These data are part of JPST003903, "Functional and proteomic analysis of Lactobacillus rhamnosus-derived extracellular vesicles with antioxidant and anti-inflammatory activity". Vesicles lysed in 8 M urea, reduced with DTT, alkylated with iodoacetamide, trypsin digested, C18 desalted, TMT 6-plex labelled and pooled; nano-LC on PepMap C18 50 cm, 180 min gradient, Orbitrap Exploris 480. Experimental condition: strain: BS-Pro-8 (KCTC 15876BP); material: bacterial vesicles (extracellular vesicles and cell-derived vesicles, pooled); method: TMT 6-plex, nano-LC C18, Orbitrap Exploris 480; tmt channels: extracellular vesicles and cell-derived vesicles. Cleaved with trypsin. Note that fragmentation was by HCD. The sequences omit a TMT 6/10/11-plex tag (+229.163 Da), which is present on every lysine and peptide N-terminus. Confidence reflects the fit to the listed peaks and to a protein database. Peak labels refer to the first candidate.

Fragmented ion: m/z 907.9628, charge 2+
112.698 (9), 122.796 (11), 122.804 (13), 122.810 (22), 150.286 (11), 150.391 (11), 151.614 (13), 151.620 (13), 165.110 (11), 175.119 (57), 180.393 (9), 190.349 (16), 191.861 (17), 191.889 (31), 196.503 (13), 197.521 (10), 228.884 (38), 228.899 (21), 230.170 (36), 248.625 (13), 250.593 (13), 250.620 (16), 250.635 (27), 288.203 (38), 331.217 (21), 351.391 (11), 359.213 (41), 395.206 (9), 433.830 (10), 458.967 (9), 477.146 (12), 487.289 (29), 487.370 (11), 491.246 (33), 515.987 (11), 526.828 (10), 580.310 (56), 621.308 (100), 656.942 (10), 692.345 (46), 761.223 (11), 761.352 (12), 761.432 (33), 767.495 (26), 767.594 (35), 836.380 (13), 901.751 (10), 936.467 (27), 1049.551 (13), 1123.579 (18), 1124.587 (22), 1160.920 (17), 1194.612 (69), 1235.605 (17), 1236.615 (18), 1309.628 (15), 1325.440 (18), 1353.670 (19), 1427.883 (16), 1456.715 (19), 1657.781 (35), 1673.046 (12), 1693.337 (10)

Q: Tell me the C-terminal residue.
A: Arginine (R)

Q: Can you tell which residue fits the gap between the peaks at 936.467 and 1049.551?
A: It works out to 113.084, which fits leucine or isoleucine (L/I) (residue mass 113.084).

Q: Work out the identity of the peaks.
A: [(175.119, "y1"), (230.170, "tag ion"), (288.203, "y2"), (331.217, "a1"), (359.213, "b1"), (580.310, "y4"), (621.308, "b3"), (692.345, "b4"), (936.467, "b6"), (1049.551, "b7"), (1123.579, "y9"), (1124.587, "y9 isotope"), (1194.612, "y10"), (1235.605, "b9"), (1236.615, "b9 isotope"), (1456.715, "y12")]

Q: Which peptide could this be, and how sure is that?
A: EFDAPFLADYELR
Estimated probability: 99%
Competing matches: nothing close

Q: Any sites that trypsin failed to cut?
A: None.